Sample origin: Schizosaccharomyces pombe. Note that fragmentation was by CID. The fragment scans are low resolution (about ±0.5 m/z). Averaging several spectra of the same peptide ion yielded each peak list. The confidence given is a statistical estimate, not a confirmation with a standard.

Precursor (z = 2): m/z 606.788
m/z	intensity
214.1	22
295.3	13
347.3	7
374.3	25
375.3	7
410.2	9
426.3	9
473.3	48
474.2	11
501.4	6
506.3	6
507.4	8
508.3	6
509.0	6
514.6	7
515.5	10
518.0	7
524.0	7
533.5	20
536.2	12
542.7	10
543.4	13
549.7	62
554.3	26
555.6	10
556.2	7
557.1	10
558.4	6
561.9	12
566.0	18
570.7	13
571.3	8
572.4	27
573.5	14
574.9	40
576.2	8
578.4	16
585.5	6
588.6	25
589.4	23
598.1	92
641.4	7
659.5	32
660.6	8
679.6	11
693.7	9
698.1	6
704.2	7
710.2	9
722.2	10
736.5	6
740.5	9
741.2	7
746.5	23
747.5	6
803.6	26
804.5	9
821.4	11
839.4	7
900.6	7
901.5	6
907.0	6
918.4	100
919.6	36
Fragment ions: [(295.3, "b2"), (374.3, "y3"), (375.3, "y3 isotope"), (410.2, "b3"), (473.3, "y4"), (474.2, "y4 isotope"), (533.5, "y10++"), (536.2, "b5-H2O"), (554.3, "b5"), (572.4, "y5"), (598.1, "precursor-H2O++"), (659.5, "y6"), (660.6, "y6 isotope"), (740.5, "b7"), (746.5, "y7"), (747.5, "y7 isotope"), (803.6, "y8"), (804.5, "y8 isotope"), (821.4, "b8-H2O"), (839.4, "b8"), (900.6, "y9-H2O"), (918.4, "y9"), (919.6, "y9 isotope")]
Sequence: FM(+15.99)DGSSVVQAR
P(correct): 0.99
Not ruled out: nothing close
Formula: C50H81N15O18S
Monoisotopic mass: 1211.5605 Da
Intensity explained: 54%